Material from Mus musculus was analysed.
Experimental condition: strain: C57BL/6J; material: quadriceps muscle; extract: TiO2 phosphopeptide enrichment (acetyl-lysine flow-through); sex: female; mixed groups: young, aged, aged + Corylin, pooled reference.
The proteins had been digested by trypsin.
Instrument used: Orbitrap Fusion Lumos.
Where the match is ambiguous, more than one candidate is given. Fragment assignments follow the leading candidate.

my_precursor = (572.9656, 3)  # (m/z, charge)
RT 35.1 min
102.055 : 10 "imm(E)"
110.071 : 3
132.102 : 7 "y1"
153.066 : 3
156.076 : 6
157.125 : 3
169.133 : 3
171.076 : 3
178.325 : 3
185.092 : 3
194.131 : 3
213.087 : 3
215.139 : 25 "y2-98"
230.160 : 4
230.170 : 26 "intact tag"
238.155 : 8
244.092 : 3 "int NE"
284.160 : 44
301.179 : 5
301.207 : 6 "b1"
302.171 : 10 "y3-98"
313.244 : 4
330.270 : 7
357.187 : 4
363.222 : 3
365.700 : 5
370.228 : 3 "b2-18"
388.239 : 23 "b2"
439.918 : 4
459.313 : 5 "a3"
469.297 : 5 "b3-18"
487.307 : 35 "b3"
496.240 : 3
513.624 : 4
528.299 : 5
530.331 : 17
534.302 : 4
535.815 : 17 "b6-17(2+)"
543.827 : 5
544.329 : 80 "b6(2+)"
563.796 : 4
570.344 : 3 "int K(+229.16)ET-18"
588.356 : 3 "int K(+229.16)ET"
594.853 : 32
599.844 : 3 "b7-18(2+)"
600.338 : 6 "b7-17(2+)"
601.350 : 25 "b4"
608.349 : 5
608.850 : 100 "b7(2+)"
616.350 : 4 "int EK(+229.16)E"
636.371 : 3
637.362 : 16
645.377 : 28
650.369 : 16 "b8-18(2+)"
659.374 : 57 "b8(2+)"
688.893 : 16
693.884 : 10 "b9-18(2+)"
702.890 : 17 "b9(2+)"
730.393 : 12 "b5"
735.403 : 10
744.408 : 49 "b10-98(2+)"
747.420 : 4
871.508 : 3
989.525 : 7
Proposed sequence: (+229.16)-ASVNEK(+229.16)ETST(+79.97)L, probability 0.55; (+229.16)-ASVNEK(+229.16)ETS(+79.97)TL, probability 0.35; (+229.16)-ASVNEK(+229.16)ET(+79.97)STL, probability 0.10
The site of the modification is ambiguous.
Species: Mus musculus